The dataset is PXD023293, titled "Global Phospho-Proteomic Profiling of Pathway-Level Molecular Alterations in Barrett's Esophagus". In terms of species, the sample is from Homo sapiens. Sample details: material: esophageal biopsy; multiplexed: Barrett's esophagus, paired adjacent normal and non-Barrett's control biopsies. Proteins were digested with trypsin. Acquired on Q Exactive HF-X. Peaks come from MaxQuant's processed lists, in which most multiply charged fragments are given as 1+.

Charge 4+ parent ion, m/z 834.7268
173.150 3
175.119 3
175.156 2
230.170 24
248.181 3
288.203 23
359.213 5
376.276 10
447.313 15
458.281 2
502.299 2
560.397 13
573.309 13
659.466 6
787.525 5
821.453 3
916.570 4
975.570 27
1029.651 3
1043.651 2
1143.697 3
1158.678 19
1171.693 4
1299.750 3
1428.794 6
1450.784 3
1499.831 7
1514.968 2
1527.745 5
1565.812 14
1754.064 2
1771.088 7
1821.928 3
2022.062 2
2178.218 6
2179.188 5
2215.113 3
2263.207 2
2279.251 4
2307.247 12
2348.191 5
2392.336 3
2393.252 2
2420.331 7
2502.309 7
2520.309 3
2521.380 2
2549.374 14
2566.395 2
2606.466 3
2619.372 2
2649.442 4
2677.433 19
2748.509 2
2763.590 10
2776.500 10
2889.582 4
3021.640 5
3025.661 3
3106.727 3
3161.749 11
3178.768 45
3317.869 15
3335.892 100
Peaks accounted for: {"376.28": "y1", "447.31": "y2", "560.40": "y3", "659.47": "y4", "787.53": "y5", "916.57": "y6", "1029.65": "y7", "1514.97": "y9", "1771.09": "y11", "2178.22": "y14", "2763.59": "y17", "359.21": "b1", "458.28": "b2", "573.31": "b3", "1043.65": "b5", "1158.68": "b6", "1450.78": "b8", "1565.81": "b9", "1821.93": "b11", "2179.19": "b12", "2307.25": "b13", "2420.33": "b14", "2549.37": "b15", "2677.43": "b16", "2776.50": "b17", "2889.58": "b18", "1754.06": "y11-NH3", "2279.25": "a13", "2392.34": "a14", "2521.38": "a15", "2649.44": "a16", "2748.51": "a17", "3335.89": "precursor", "230.17": "cleaved tag"}
Potential peptides: {"(+229.16)-EVDLK(+229.16)DYEDQQK(+229.16)QLEQVIAK(+229.16)": 0.99}
Formula: C137[13C]16H251N31[15N]4O46; Calculated mass: 3334.8796 Da; Mass error: -0.4 ppm; Source protein: Fibrinogen alpha chain (FGA, P02671); Position in protein: 191-210; Stretches of unproven order: L4-K5, Y7-E8